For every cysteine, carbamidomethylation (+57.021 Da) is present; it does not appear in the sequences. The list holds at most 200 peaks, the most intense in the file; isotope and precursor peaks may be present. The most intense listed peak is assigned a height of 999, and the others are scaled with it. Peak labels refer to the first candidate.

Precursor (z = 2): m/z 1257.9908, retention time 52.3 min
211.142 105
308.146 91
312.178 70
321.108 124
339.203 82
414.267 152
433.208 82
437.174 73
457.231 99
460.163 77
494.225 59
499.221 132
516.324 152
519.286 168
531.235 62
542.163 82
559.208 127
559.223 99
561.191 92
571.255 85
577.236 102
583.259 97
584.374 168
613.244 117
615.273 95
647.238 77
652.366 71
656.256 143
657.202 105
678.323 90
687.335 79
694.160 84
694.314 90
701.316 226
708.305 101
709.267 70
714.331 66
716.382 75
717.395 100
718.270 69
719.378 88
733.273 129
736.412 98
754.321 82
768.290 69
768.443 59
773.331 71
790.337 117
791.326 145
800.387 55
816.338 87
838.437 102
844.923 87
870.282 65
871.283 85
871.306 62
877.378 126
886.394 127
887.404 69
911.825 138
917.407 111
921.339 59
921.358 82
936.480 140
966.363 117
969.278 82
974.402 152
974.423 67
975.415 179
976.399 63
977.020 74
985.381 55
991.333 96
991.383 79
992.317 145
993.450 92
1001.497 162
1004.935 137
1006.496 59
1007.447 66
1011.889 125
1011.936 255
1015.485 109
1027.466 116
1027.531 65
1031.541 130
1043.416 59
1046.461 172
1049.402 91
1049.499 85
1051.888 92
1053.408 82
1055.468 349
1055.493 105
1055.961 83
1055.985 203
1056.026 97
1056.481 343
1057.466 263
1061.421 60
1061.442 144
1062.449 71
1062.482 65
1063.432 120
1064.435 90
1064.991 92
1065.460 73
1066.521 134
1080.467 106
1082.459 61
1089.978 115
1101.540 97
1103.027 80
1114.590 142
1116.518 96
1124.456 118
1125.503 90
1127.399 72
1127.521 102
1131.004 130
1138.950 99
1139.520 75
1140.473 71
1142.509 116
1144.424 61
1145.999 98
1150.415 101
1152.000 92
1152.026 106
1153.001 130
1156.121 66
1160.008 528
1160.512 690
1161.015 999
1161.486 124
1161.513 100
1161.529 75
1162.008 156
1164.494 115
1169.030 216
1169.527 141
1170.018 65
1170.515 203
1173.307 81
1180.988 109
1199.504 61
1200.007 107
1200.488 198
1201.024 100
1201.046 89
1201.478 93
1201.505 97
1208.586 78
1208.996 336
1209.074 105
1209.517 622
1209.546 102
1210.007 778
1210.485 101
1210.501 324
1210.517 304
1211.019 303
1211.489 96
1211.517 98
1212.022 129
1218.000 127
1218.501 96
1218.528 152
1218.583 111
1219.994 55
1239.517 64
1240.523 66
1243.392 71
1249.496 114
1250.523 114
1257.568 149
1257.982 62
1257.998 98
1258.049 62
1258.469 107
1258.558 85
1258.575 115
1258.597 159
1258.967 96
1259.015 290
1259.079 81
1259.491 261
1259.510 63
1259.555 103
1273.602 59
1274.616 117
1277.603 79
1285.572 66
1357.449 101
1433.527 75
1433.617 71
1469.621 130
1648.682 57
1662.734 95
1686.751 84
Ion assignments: {"1208.996": "precursor-H3PO4(2+)", "1046.461": "y(17)-H3PO4(2+)", "974.402": "y(7)", "791.326": "b(8)-H3PO4", "877.378": "y(6)", "1142.509": "y(9)-H3PO4", "1089.978": "y(18)-H3PO4(2+)", "1249.496": "precursor-NH3(2+)", "657.202": "b(6)-H2O", "577.236": "b(6)-H3PO4", "708.305": "y(11)-H3PO4(2+)", "1257.998": "precursor(2+)", "1125.503": "y(19)-H3PO4(2+)", "571.255": "y(4)-NH3", "1053.408": "b(18)-H3PO4(2+)", "312.178": "y(2)", "871.306": "b(8)-H2O", "1144.424": "b(10)-H2O", "1043.416": "y(8)-H3PO4"}
Peptide candidates:
1. S(ph)ASPHDVDLCLVS(ph)PCEFEHR | tentative
2. S(ph)AS(ph)PHDVDLCLVSPCEFEHR | tentative
The fragments leave the site open.
Species: Homo sapiens
Precursor neutral mass: 2513.967 Da

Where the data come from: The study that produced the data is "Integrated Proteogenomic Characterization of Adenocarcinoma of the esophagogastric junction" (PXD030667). Sample source (organism): Homo sapiens. Proteins were proteolysed with trypsin. The mass spectrometer used for acquisition was autoflex.